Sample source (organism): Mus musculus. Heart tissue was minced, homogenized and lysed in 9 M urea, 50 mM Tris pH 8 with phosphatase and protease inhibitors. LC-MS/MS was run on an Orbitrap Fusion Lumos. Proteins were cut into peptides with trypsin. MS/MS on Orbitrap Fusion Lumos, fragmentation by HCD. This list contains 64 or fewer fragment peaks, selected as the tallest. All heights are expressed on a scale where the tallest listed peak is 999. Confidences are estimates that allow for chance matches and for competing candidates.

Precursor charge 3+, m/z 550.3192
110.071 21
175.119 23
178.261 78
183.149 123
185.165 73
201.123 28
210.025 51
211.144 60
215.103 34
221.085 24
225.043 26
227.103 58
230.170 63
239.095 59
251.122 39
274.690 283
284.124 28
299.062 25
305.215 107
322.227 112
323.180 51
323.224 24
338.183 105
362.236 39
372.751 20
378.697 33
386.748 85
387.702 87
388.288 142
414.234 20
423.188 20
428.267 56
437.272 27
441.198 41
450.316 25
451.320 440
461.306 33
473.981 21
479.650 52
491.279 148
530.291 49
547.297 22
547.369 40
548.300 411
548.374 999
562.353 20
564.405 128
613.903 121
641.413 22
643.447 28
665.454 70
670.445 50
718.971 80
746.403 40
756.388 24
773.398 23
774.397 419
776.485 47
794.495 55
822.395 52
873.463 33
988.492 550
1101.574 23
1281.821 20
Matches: {"[+304.2071]-GEGPEVDIPK[+304.2071]": "confident"}
Modified residues: a TMTpro tag on the N-terminus and a TMTpro tag on K10; Calculated mass: 1647.9329 Da; Explained intensity: 65%; Bonds covered: 8 of 9; Protein match: AHNAK nucleoprotein (Ahnak, E9Q616); Taxon: Mus musculus; Neutral mass: 1647.936 Da; Stretches of unproven order: P4-E5
Fragment ions:
110.071 21 unassigned
175.119 23 unassigned
178.261 78 unassigned
183.149 123 int. IP-CO
185.165 73 unassigned
201.123 28 unassigned
210.025 51 unassigned
211.144 60 int. IP
215.103 34 int. VD
221.085 24 unassigned
225.043 26 unassigned
227.103 58 int. PE
230.170 63 unassigned
239.095 59 unassigned
251.122 39 unassigned
274.690 283 y(2)++
284.124 28 int. EGP
299.062 25 unassigned
305.215 107 intact tag
322.227 112 unassigned
323.180 51 unassigned
323.224 24 unassigned
338.183 105 unassigned
362.236 39 b(1)+
372.751 20 unassigned
378.697 33 unassigned
386.748 85 unassigned
387.702 87 unassigned
388.288 142 unassigned
414.234 20 unassigned
423.188 20 unassigned
428.267 56 unassigned
437.272 27 unassigned
441.198 41 int. PEVD
450.316 25 unassigned
451.320 440 y(1)+
461.306 33 unassigned
473.981 21 unassigned
479.650 52 unassigned
491.279 148 b(2)+
530.291 49 b(3)-H2O+
547.297 22 unassigned
547.369 40 unassigned
548.300 411 b(3)+
548.374 999 y(2)+
562.353 20 unassigned
564.405 128 unassigned
613.903 121 unassigned
641.413 22 unassigned
643.447 28 y(3)-H2O+
665.454 70 unassigned
670.445 50 unassigned
718.971 80 unassigned
746.403 40 a(5)+
756.388 24 b(5)-H2O+
773.398 23 unassigned
774.397 419 b(5)+
776.485 47 y(4)+
794.495 55 unassigned
822.395 52 unassigned
873.463 33 b(6)+
988.492 550 b(7)+
1101.574 23 b(8)+
1281.821 20 unassigned